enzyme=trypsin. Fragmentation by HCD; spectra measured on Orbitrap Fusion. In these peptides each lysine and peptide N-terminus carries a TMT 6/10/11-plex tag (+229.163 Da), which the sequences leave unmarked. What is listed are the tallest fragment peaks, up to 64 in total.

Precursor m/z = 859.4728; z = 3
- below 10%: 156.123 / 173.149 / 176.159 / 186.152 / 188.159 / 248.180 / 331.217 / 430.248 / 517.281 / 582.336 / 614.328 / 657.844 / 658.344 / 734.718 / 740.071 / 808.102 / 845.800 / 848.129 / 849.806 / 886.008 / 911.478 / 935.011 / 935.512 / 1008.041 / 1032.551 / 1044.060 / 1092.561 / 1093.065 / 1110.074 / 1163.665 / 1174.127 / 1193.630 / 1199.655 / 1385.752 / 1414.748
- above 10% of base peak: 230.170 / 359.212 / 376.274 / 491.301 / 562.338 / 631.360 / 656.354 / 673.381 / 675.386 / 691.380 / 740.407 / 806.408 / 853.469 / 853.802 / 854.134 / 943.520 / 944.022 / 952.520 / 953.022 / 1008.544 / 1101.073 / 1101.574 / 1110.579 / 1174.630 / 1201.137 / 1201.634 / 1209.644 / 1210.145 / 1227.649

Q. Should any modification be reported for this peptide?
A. No, none.

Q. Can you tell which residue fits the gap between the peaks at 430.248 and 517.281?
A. The peaks are 87.033 apart, matching serine (S) with residue mass 87.032.

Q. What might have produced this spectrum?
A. EASRPASVAESVKDEADK [0.99]

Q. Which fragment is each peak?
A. tag ion 230.170, a1 331.217, b1 359.212, y1 376.274, b2 430.248, y2 491.301, b3 517.281, y3 562.338, y6 2+ 582.336, b10 2+ 614.328, b4-NH3 656.354, b11 2+ 657.844, b11 2+ isotope 658.344, b4 673.381, y8 2+ 675.386, y4 691.380, y17 3+ 740.071, y5 806.408, precursor-H2O 3+ 853.469, precursor-NH3 3+ 853.802, precursor-NH3 3+ isotope 854.134, b13 2+ 886.008, b7-NH3 911.478, b14-NH3 2+ 935.011, b14-NH3 2+ isotope 935.512, b14 2+ 943.520, b14 2+ isotope 944.022, y14 2+ 952.520, y14 2+ isotope 953.022, b15 2+ 1008.041, b15 2+ isotope 1008.544, b17-NH3 2+ 1092.561, b17-NH3 2+ isotope 1093.065, b17 2+ 1101.073, b17 2+ isotope 1101.574, y6 1163.665, a10 1199.655, b10-H2O 1209.644, b10 1227.649